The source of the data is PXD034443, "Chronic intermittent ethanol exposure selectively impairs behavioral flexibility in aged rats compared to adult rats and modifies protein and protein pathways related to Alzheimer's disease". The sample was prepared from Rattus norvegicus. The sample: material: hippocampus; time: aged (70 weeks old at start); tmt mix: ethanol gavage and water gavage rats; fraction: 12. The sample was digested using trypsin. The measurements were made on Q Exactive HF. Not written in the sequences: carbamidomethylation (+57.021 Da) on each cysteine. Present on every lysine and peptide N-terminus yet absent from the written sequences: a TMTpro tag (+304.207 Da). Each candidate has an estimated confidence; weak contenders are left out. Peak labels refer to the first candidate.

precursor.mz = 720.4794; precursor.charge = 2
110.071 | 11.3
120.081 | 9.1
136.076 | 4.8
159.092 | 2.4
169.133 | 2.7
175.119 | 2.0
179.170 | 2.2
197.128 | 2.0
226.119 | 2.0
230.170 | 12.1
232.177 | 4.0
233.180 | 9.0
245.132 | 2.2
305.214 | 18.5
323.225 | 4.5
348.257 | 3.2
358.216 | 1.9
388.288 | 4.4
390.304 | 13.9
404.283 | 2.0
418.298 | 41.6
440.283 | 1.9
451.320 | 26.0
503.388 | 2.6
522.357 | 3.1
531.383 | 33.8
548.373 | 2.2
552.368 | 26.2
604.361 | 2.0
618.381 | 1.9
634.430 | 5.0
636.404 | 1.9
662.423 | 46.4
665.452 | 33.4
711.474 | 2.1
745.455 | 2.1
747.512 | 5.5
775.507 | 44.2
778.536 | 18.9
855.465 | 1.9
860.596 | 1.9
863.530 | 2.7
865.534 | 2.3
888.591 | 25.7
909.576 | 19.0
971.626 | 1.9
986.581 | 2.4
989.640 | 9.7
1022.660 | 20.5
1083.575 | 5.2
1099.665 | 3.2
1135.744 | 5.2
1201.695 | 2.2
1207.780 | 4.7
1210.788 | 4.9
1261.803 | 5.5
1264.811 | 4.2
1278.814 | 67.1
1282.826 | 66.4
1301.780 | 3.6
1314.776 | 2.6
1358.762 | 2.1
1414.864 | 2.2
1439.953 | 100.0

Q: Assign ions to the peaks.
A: 451.320 is y1 | 552.368 is y2 | 665.452 is y3 | 778.536 is y4 | 909.576 is y5 | 1022.660 is y6 | 418.298 is b1 | 531.383 is b2 | 662.423 is b3 | 775.507 is b4 | 888.591 is b5 | 989.640 is b6 | 971.626 is b6-H2O | 390.304 is a1 | 503.388 is a2 | 634.430 is a3 | 747.512 is a4 | 860.596 is a5 | 711.474 is parent-H2O^2+ | 1439.953 is parent | 245.132 is internal-LM | 358.216 is internal-LMI | 305.214 is cleaved tag

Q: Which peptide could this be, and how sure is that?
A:
1. LLMILTK - confident

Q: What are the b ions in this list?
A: b1, b2, b3, b4, b5 and b6.

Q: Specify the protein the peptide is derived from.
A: GATOR1 complex protein DEPDC5 (Depdc5, A0A8I5YBC5), residues 348 to 354.

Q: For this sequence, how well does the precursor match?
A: The error is 0.0 ppm relative to the theoretical m/z of 720.4794.

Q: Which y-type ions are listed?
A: y1, y2, y3, y4, y5 and y6.